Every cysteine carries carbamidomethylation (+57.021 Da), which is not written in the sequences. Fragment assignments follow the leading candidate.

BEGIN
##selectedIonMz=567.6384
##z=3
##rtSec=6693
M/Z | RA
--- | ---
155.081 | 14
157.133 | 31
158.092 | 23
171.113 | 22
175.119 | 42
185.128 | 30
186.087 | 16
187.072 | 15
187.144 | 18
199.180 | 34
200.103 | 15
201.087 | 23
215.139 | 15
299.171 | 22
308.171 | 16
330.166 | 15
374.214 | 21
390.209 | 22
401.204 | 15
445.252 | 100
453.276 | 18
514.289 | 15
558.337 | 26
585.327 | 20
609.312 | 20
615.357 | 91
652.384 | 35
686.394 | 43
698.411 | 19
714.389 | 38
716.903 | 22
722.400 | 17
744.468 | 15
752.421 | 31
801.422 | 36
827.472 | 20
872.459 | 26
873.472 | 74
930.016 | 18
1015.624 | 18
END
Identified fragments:
y1 175.119
y3 374.214
y4 445.252
y5 558.337
y6 615.357
y7 686.394
y8 801.422
y9 872.459
b2 185.128
b5 514.289
b7 698.411
y1-17 158.092
a2 157.133
internal GI 171.113
internal AD 187.072
internal LT-28 187.144
internal AQ 200.103
internal LT 215.139
internal LTD 330.166
internal ALTD 401.204
Peptide call: LALTDLAMADAGIAQAR [high]
Modified residues: none | Formula: C72H125N21O24S | Monoisotopic mass: 1699.8927 Da | Protein match: Multidrug resistance efflux pump, putative (SPO0645, Q5LVQ5) | Organism: Ruegeria pomeroyi | Measured neutral mass: 1699.893 Da
Likely also present: AMGHLVLPDSLLGHLGPAVSAGR (4+, m/z 567.81): y4 390.209, y8 714.389, b7 722.400, y9 827.472

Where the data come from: Organisms in this study: Alteromonas macleodii and Ruegeria pomeroyi DSS-3. Sample details: strain: DSS-3; material: cells; medium: glucose + acetate. Proteolysis: trypsin. Analysis was carried out on Orbitrap Fusion.